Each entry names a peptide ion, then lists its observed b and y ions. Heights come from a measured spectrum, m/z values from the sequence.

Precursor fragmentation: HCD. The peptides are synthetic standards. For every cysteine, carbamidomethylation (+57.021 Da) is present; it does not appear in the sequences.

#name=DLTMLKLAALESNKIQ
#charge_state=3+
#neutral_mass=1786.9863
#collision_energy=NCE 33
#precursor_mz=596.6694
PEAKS
147.076 → 89 y1
229.118 → 68 b2
260.160 → 27 y2
330.166 → 57 b3
388.255 → 27 y3
416.232 → 5 y7 2+
461.206 → 19 b4
479.276 → 5 b9 2+
502.298 → 27 y4
574.291 → 24 b5
589.330 → 100 y5
607.859 → 16 y11 2+
664.401 → 16 y12 2+
702.385 → 8 b6
718.373 → 84 y6
729.921 → 14 y13 2+
780.445 → 27 y14 2+
815.470 → 22 b7
821.466 → 5 b15 2+
831.457 → 24 y7
886.507 → 30 b8
902.494 → 16 y8
957.544 → 54 b9
973.531 → 16 y9
1070.628 → 8 b10
1086.615 → 16 y10
1199.670 → 3 b11
1214.710 → 3 y11

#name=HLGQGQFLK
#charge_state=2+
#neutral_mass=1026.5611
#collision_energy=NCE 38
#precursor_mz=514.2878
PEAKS
147.113 → 59 y1
218.619 → 4 b4 2+
247.130 → 8 b5 2+
251.150 → 100 b2
260.197 → 28 y2
308.172 → 9 b3
311.159 → 4 b6 2+
384.693 → 1 b7 2+
389.216 → 2 y7 2+
407.265 → 29 y3
436.230 → 21 b4
493.252 → 21 b5
535.324 → 3 y4
592.345 → 18 y5
621.310 → 72 b6
720.404 → 4 y6
768.379 → 29 b7
777.425 → 45 y7
881.463 → 2 b8
890.509 → 22 y8

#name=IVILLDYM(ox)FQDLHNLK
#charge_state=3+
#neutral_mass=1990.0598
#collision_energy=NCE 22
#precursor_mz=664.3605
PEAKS
213.160 → 22 b2
326.244 → 7 b3
439.328 → 3 b4
662.821 → 3 y10 2+
720.335 → 11 y11 2+
776.877 → 29 y12 2+
833.419 → 32 y13 2+
889.961 → 100 y14 2+
939.495 → 7 y15 2+

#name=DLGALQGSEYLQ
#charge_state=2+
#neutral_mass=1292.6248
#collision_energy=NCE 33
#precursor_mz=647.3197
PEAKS
147.076 → 100 y1
229.118 → 11 b2
260.160 → 23 y2
286.140 → 21 b3
357.177 → 22 b4
423.224 → 2 y3
470.261 → 8 b5
598.320 → 4 b6
655.341 → 3 b7
742.373 → 2 b8
871.416 → 5 b9
1034.479 → 3 b10
1147.563 → 1 b11

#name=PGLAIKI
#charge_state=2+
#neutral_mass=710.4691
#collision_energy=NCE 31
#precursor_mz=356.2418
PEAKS
132.102 → 21 y1
155.081 → 52 b2
260.197 → 48 y2
268.166 → 78 b3
339.203 → 100 b4
373.281 → 8 y3
444.318 → 7 y4
452.287 → 10 b5
557.402 → 4 y5
614.424 → 14 y6